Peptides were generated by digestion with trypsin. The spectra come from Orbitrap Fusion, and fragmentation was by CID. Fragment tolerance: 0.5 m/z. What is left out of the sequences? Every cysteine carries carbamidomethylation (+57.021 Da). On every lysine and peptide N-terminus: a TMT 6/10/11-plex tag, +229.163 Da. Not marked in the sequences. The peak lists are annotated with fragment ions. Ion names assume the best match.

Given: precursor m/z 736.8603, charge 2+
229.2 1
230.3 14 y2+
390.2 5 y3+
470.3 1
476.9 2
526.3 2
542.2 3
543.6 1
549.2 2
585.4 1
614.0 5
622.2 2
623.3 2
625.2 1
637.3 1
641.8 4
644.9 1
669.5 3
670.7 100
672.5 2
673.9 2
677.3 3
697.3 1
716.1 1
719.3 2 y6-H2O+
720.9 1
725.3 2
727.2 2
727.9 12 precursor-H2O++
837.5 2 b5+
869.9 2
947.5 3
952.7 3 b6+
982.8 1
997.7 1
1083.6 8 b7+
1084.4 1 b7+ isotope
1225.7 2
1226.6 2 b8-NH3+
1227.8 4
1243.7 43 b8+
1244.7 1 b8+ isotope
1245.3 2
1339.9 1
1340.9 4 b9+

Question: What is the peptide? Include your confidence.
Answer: VFFLTDMCPN - firm, 99%

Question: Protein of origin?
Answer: Cell surface protein (PAPYR_6974, A0ABQ8UHX6), residues 235 to 244.

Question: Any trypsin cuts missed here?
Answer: No site was missed.

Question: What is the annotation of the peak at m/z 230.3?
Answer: For m/z 230.3, the assignment is y2+: the last 2 residues (PN), charge 1+.